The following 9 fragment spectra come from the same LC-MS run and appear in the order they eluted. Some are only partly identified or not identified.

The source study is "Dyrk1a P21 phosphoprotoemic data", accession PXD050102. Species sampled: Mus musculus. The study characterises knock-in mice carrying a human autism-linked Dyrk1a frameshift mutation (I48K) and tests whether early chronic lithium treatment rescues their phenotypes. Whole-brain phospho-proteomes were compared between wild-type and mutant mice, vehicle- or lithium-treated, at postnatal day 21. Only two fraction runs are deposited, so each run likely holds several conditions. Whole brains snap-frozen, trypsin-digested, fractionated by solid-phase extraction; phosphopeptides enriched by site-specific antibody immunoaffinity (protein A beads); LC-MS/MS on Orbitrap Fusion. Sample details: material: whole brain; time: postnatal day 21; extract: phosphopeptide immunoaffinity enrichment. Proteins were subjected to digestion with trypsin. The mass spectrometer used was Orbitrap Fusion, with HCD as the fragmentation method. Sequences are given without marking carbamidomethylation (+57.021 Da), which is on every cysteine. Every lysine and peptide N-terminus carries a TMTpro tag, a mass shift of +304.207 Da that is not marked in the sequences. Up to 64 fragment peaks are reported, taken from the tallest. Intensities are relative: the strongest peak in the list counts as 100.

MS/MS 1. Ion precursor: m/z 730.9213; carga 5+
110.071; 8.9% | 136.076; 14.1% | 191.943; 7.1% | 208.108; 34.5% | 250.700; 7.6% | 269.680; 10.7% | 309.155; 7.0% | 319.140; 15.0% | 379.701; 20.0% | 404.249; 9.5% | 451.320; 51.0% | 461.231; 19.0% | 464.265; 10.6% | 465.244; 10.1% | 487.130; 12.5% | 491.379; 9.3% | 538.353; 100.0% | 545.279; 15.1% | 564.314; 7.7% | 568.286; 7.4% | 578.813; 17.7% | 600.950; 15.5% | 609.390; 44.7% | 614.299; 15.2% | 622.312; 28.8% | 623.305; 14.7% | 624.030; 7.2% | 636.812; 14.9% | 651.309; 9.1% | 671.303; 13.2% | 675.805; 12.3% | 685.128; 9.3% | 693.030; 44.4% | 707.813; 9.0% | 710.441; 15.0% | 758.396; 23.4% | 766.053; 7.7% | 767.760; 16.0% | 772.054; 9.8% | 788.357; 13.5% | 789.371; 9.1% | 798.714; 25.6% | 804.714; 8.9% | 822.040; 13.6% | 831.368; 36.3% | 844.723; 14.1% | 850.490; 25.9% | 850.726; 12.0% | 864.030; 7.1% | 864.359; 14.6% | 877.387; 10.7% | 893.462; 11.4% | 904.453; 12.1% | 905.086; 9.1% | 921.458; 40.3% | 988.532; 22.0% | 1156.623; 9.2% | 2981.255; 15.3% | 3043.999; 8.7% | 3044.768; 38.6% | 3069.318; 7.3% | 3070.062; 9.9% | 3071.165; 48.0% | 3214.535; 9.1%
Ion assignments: y1+ (451.32), y2+ (538.35), y2++ (269.68), y3+ (609.39), y4+ (710.44), y5++ (404.25), b1+ (465.24), b2+ (564.31), b5+ (904.45), b8++ (671.30), b10++ (788.36), b8-H3PO4++ (622.31), immonium H (110.07)
Candidate: CVPQDNRS(ph)PHRS(ph)PVQSAES(ph)S(ph)PTASK (doubtful); or CVPQDNRS(ph)PHRS(ph)PVQS(ph)AESS(ph)PTASK (doubtful); or CVPQDNRS(ph)PHRSPVQS(ph)AES(ph)S(ph)PTASK (doubtful); or CVPQDNRS(ph)PHRS(ph)PVQS(ph)AES(ph)SPTASK (doubtful)

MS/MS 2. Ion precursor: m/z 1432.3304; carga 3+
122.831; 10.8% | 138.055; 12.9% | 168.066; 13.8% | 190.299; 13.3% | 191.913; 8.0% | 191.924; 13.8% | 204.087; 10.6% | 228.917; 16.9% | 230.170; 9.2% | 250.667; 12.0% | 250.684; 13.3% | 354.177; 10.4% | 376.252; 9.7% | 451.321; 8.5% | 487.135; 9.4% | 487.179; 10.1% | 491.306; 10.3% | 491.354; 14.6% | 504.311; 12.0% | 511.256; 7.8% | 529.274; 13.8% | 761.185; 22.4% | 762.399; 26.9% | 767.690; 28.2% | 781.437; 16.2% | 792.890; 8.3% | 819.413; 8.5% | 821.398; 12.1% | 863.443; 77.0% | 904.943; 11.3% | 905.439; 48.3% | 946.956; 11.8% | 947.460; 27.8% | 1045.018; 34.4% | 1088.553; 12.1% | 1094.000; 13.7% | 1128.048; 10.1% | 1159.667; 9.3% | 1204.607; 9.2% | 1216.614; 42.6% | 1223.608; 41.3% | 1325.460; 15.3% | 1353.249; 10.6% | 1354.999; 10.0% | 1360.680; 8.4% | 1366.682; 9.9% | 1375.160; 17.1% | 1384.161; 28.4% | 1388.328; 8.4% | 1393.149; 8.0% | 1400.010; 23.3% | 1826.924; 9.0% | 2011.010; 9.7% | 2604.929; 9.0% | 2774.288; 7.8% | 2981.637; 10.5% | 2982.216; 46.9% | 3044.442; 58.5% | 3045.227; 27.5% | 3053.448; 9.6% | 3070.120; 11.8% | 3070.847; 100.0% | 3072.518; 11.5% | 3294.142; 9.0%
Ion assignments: y1+ (451.32), y4+ (781.44), y8+ (1223.61), y9+ (1360.68), y17++ (1094.00), b1+ (376.25), b2+ (504.31), b4+ (762.40), b5+ (863.44), b7+ (1088.55), b8+ (1216.61), b24++ (1384.16), y15-H3PO4++ (946.96), y17-H3PO4++ (1045.02), b24-H2O++ (1375.16), int(PQQ) (354.18), y15-H3PO4++ isotope (947.46)
Candidate: AQEETPQQPEAAAAVT(ph)TPVTPAGHS(ph)HPETN(deam)SNEK selected as M+1 (fairly confident)
Calculated mass: 4292.9761 Da
Share of listed intensity explained: 34%

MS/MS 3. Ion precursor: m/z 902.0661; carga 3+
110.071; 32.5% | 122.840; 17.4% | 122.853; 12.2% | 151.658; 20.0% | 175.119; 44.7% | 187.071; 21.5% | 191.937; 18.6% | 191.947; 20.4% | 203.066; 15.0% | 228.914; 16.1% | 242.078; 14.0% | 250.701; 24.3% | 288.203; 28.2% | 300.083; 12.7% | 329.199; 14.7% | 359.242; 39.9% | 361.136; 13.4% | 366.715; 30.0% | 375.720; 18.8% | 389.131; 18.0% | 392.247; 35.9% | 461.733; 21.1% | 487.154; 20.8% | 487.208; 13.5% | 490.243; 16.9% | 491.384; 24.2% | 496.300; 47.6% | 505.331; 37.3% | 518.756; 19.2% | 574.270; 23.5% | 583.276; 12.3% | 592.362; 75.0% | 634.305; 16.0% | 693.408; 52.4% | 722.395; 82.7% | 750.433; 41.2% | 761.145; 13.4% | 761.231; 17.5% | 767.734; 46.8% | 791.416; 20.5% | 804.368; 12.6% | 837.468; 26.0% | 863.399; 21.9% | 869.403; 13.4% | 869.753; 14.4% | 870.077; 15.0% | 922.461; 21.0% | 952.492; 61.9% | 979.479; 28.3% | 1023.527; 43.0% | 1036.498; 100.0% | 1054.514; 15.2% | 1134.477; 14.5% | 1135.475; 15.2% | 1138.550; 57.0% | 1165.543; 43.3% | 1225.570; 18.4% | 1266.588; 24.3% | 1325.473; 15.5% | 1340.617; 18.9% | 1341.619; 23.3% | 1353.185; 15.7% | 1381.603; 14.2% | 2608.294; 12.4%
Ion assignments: y1+ (175.12), y2+ (288.20), y3+ (359.24), y4+ (496.30), y6+ (722.40), y10+ (1134.48), b1+ (392.25), b2+ (505.33), b3+ (592.36), b4+ (693.41), b5+ (750.43), b6+ (837.47), b7+ (952.49), b8+ (1023.53), b9+ (1138.55), b11+ (1340.62), y7-H3PO4+ (791.42), y8-H3PO4+ (922.46), y8-H3PO4++ (461.73), y9-H3PO4+ (979.48), y9-H3PO4++ (490.24), y10-H3PO4+ (1036.50), y10-H3PO4++ (518.76), y11-H3PO4+ (1165.54), y11-H3PO4++ (583.28), y12-H3PO4+ (1266.59), precursor-H3PO4+++ (869.40), int(DA) (187.07), int(SD) (203.07), int(TGSD) (361.14), int(SDAD) (389.13), immonium H (110.07), y10+ isotope (1135.48), b11+ isotope (1341.62)
Candidate: SLSTGSDADSDTEGGMS(ph)PEHAIR (confident)
Calculated mass: 2703.1656 Da
Share of listed intensity explained: 68%

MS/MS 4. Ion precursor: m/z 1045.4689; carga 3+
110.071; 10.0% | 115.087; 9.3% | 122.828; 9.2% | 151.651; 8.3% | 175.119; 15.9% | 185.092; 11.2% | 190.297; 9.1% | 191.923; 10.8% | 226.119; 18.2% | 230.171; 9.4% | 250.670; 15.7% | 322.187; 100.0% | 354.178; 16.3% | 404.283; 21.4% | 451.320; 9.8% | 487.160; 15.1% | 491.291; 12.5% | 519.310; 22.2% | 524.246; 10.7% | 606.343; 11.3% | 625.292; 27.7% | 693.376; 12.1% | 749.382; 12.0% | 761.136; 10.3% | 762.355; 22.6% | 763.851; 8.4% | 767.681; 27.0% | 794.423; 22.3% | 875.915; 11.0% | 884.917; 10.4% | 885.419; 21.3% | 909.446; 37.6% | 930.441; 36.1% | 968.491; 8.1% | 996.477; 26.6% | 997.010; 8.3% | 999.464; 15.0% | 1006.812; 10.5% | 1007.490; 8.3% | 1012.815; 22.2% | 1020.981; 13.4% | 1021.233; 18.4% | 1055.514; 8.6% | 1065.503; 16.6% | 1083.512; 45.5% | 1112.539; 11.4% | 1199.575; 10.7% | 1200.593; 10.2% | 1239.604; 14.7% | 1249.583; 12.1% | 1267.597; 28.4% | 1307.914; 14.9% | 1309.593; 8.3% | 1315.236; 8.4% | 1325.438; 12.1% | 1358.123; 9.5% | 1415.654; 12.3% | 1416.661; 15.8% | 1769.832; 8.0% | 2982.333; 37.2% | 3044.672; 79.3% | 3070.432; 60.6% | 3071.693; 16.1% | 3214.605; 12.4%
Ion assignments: y1+ (175.12), y2+ (322.19), y4+ (524.25), y5+ (625.29), y6+ (762.36), y8+ (930.44), b1+ (404.28), b2+ (519.31), b3+ (606.34), b4+ (693.38), b5+ (794.42), y9-H3PO4+ (999.46), y10-H3PO4+ (1112.54), y11-H3PO4+ (1199.58), y13-H3PO4+ (1415.65), y16-H3PO4++ (884.92), b8-NH3+ (1065.50), b10-NH3+ (1249.58), int(PQQ) (354.18), immonium H (110.07), y16-H3PO4++ isotope (885.42), y13-H3PO4+ isotope (1416.66)
Candidate: VDSSTNSSPSPQQSESLS(ph)PAHTSDFR selected as M+2 (confident)
Calculated mass: 3131.4005 Da
Share of listed intensity explained: 38%

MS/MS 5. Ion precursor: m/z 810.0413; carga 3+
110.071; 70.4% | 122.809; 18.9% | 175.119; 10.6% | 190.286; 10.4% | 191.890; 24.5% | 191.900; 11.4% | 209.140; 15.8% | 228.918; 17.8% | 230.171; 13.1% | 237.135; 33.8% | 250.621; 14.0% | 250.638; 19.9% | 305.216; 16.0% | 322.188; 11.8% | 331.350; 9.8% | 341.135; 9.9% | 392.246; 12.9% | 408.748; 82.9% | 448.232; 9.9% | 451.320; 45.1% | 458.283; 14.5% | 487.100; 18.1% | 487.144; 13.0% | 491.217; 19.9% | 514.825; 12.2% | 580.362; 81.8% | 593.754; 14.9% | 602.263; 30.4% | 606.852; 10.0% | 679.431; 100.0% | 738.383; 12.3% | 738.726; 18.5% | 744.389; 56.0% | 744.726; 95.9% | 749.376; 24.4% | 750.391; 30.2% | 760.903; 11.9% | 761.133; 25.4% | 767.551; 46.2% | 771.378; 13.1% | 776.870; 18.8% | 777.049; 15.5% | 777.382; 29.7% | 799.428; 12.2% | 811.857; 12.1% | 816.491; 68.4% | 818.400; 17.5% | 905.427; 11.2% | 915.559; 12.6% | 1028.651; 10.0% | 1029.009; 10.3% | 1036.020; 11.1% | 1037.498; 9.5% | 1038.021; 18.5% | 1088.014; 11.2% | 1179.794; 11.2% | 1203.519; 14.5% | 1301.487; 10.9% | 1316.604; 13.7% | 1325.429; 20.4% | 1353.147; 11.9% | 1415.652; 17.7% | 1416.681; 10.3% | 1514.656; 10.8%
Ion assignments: y1+ (451.32), y2+ (580.36), y3+ (679.43), y4+ (816.49), y4++ (408.75), y5+ (915.56), y5++ (458.28), y6+ (1028.65), y6++ (514.83), b1+ (392.25), b4+ (749.38), y8-H3PO4++ (606.85), b5-H3PO4+ (818.40), b6-H3PO4+ (905.43), b9-H3PO4+ (1301.49), precursor-H3PO4+++ (777.05), int(VH-CO) (209.14), int(VH) (237.14), immonium H (110.07), tag ion (305.22), precursor-H3PO4+++ isotope (777.38)
Candidate: SENNS(ph)SNS(ph)DIVHVEK selected as M+1 (leaning); or SENNSS(ph)NS(ph)DIVHVEK selected as M+1 (doubtful)

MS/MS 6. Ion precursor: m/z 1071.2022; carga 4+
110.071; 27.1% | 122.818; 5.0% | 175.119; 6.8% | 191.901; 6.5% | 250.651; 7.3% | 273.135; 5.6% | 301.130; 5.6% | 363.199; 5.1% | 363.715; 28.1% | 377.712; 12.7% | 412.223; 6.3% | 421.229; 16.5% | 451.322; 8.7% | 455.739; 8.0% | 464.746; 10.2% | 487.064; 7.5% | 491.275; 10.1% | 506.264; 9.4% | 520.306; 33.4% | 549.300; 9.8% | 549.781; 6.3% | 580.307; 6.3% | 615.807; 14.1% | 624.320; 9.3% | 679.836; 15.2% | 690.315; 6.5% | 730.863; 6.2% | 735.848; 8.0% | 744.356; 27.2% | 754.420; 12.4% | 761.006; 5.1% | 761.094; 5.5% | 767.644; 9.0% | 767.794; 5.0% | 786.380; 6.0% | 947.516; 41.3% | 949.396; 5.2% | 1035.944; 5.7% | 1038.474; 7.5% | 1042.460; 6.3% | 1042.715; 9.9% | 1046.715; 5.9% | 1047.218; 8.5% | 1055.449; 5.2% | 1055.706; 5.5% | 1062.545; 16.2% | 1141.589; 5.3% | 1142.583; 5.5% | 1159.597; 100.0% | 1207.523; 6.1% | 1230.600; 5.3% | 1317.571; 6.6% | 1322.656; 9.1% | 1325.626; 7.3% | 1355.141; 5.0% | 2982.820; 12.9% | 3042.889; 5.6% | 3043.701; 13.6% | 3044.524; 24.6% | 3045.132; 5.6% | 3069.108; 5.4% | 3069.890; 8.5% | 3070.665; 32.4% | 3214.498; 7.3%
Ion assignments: y1+ (175.12), y3+ (363.20), y5+ (549.30), y9+ (947.52), y10+ (1062.55), y11+ (1159.60), y11++ (580.31), b2+ (520.31), b4+ (754.42), b4++ (377.71), b5++ (421.23), b6++ (464.75), b9+ (1230.60), b9++ (615.81), b10++ (679.84), b11++ (744.36), y11-H2O+ (1141.59), b5-H2O++ (412.22), b6-H2O++ (455.74), b7-H2O++ (506.26), b8-H2O++ (549.78), b11-NH3++ (735.85), precursor-H3PO4++++ (1046.72), immonium H (110.07), y11-H2O+ isotope (1142.58)
Candidate: SQPHSSTSNQETSDSEM(ox)EMEAEHY(ph)PN(deam)GVLESVSTR (fairly confident)
Calculated mass: 4280.7960 Da
Share of listed intensity explained: 55%

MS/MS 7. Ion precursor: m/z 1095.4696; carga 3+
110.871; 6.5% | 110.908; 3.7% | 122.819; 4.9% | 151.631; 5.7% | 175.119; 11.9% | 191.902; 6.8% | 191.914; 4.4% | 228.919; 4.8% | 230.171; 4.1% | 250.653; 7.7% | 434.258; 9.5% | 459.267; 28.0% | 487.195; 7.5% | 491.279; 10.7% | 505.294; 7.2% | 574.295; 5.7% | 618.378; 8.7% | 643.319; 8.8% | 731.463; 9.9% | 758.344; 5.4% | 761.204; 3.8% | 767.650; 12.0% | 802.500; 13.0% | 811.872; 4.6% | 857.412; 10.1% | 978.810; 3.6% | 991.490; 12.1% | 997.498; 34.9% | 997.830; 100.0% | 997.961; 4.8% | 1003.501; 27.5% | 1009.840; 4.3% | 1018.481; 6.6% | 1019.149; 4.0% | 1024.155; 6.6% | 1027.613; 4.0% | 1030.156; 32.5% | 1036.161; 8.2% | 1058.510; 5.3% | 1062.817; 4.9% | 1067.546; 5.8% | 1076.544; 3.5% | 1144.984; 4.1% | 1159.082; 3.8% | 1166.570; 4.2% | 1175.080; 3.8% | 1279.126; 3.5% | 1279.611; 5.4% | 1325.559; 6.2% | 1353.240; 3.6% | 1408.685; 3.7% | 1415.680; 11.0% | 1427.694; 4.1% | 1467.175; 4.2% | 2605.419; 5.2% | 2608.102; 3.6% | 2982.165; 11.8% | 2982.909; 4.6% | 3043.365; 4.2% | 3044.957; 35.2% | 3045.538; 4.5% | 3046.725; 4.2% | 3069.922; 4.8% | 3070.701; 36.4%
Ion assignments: y1+ (175.12), y5+ (459.27), y6+ (574.30), b1+ (434.26), b2+ (505.29), b3+ (618.38), b4+ (731.46), b5+ (802.50), b7+ (1027.61), y7-H3PO4+ (643.32), y8-H3PO4+ (758.34), y9-H3PO4+ (857.41), precursor-H3PO4+++ (1062.82)
Candidate: EAILAPQCLSHRGS(ph)ET(ph)DVDS(ph)DGGAVR (tentative); or EAILAPQCLS(ph)HRGSET(ph)DVDS(ph)DGGAVR (doubtful); or EAILAPQCLS(ph)HRGS(ph)ETDVDS(ph)DGGAVR (doubtful)

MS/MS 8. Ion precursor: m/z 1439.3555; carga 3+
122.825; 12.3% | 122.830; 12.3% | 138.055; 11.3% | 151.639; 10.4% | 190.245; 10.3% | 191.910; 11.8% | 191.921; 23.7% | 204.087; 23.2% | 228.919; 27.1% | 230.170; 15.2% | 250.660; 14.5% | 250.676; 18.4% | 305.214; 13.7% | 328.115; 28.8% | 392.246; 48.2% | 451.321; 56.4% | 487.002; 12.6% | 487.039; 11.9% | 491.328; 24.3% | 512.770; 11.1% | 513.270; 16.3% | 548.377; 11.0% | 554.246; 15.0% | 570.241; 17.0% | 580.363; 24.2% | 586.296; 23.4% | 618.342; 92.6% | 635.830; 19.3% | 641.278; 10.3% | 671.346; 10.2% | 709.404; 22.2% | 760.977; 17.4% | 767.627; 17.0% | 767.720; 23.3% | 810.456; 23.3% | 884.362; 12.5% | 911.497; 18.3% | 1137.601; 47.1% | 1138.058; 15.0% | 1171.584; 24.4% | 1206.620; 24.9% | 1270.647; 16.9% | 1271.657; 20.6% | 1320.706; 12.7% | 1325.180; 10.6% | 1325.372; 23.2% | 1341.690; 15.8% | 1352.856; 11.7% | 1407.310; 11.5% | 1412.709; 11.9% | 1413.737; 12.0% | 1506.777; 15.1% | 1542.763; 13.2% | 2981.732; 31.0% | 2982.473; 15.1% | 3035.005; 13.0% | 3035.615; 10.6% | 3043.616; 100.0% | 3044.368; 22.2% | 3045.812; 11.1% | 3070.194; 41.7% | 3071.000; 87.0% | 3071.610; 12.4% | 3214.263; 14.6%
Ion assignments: y1+ (451.32), y2+ (580.36), y3+ (709.40), y4+ (810.46), y5+ (911.50), y7+ (1137.60), b1+ (392.25), b3+ (618.34), b8+ (1171.58), b9+ (1270.65), b10+ (1341.69), b11+ (1412.71), y8-H3PO4+ (1206.62), int(PDD) (328.12), int(PPTEE) (554.25), int(PDDLE) (570.24), int(PDDLEA) (641.28), tag ion (305.21), b9+ isotope (1271.66)
Candidate: SPEPPTEEVAAETNSTPDDLEAQDALS(ph)PETTEEK (fairly confident)
Calculated mass: 4314.9925 Da
Share of listed intensity explained: 38%

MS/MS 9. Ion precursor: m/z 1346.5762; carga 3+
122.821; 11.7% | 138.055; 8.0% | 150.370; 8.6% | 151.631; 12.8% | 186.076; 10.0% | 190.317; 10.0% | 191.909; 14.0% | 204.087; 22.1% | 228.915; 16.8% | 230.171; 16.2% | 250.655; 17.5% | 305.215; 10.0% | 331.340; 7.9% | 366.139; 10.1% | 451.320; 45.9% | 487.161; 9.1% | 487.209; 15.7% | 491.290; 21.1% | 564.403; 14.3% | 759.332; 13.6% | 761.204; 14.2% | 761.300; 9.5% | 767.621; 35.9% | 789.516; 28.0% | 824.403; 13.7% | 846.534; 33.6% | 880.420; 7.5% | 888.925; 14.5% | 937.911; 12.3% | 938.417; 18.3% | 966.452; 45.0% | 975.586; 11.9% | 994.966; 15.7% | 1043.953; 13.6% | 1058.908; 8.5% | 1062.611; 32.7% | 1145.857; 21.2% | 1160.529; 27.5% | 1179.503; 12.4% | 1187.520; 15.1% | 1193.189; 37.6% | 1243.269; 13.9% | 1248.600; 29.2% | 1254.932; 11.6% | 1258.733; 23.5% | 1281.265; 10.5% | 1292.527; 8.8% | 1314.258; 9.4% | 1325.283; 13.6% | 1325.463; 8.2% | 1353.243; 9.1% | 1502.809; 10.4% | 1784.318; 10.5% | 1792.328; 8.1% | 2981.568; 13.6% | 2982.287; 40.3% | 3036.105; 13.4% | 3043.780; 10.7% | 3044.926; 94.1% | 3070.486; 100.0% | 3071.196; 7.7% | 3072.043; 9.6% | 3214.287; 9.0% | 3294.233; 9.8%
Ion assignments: y1+ (451.32), y2+ (564.40), y4+ (789.52), y5+ (846.53), y6+ (975.59), y7+ (1062.61), y9+ (1258.73), y11+ (1502.81), b6+ (966.45), b10++ (759.33), b13++ (937.91), b15++ (1043.95), b12-H3PO4++ (824.40), b13-H3PO4++ (888.93), b15-H3PO4++ (994.97), tag ion (305.22), b13++ isotope (938.42)
Candidate: GQMTEDIRS(ph)DVEEPDS(ph)S(ph)DDEPVSEGPQLK (fairly confident)
Calculated mass: 4036.7072 Da
Share of listed intensity explained: 30%